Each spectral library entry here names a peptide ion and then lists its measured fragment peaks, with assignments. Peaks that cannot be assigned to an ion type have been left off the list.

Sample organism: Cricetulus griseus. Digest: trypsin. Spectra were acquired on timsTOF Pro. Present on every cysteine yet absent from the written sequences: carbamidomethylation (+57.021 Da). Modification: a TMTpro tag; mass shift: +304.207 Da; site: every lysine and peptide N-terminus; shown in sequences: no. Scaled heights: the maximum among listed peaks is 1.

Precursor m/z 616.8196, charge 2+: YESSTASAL
136.077 (I=0.483) (imm. Y)
468.277 (I=0.540) (b(1))
569.326 (I=0.090) (a(2))
597.321 (I=1.000) (b(2))
656.353 (I=0.116) (a(3))
666.340 (I=0.300) (b(3)-H2O)
684.351 (I=0.841) (b(3))
753.369 (I=0.889) (b(4)-H2O)
771.386 (I=0.748) (b(4))
854.429 (I=0.780) (b(5)-H2O)
872.429 (I=0.424) (b(5))
925.449 (I=0.111) (b(6)-H2O)
943.465 (I=0.163) (b(6))
1012.495 (I=0.250) (b(7)-H2O)
1030.513 (I=0.126) (b(7))
Assignment confidence: firm

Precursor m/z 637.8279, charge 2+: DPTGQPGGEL
212.104 (I=0.231) (int PGG)
341.147 (I=0.306) (int PGGE)
375.186 (I=0.061) (y(4))
420.242 (I=0.677) (b(1))
472.239 (I=0.424) (y(5))
590.348 (I=0.071) (a(3))
618.348 (I=0.423) (b(3))
675.361 (I=0.466) (b(4))
775.429 (I=0.674) (a(5))
803.422 (I=1.000) (b(5))
Assignment confidence: firm

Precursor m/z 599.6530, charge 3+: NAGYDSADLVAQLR
136.077 (I=1.000) (imm. Y)
159.078 (I=0.080) (int SA)
399.230 (I=0.077) (y(3)-NH3)
419.257 (I=0.216) (b(1))
487.297 (I=0.169) (y(4))
490.294 (I=0.081) (b(2))
519.320 (I=0.035) (a(3))
547.313 (I=0.477) (b(3))
586.365 (I=0.212) (y(5))
682.385 (I=0.085) (a(4))
699.449 (I=0.181) (y(6))
710.378 (I=0.095) (b(4))
814.477 (I=0.198) (y(7))
825.407 (I=0.108) (b(5))
894.424 (I=0.037) (b(6)-H2O)
912.438 (I=0.043) (b(6))
1098.492 (I=0.047) (b(8))
Assignment confidence: firm

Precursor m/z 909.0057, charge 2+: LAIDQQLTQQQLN
101.072 (I=0.175) (imm. Q)
485.238 (I=0.138) (y(4)-NH3)
489.335 (I=0.122) (b(2))
602.418 (I=0.379) (b(3))
717.447 (I=0.239) (b(4))
827.432 (I=0.143) (y(7)-NH3)
845.506 (I=0.409) (b(5))
973.563 (I=0.966) (b(6))
1086.653 (I=1.000) (b(7))
1100.587 (I=0.181) (y(9))
1187.706 (I=0.752) (b(8))
1297.737 (I=0.136) (b(9)-H2O)
1426.793 (I=0.147) (b(10)-NH3)
1443.832 (I=0.513) (b(10))
1553.842 (I=0.148) (b(11)-H2O)
1571.865 (I=0.308) (b(11))
1667.922 (I=0.205) (b(12)-NH3)
Assignment confidence: firm